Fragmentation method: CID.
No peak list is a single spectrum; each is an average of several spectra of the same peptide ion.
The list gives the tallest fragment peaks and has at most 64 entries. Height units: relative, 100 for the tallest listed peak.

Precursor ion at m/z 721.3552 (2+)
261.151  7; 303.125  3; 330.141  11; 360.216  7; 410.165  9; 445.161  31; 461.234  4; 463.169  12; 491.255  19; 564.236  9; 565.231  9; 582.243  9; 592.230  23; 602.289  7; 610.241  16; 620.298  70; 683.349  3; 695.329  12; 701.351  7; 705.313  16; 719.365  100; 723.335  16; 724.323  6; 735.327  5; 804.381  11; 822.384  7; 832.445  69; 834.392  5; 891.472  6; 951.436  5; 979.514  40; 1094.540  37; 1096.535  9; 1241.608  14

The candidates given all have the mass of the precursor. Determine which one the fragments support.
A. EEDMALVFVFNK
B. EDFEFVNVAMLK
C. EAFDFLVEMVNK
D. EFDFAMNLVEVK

Candidate C, EAFDFLVEMVNK. The matched b and y ions number 1 for A, 0 for B, 14 for C and 2 for D.

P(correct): 99%
Matched peaks:
mz,ion
261.151,y2
330.141,b3-H2O
360.216,y3
410.165,int FDF
445.161,b4-H2O
463.169,b4
491.255,y4
582.243,a5
592.230,b5-H2O
602.289,y5-H2O
610.241,b5
620.298,y5
695.329,a6
701.351,y6-H2O
705.313,b6-H2O
719.365,y6
723.335,b6
804.381,b7-H2O
822.384,b7
832.445,y7
951.436,b8
979.514,y8
1094.540,y9
1241.608,y10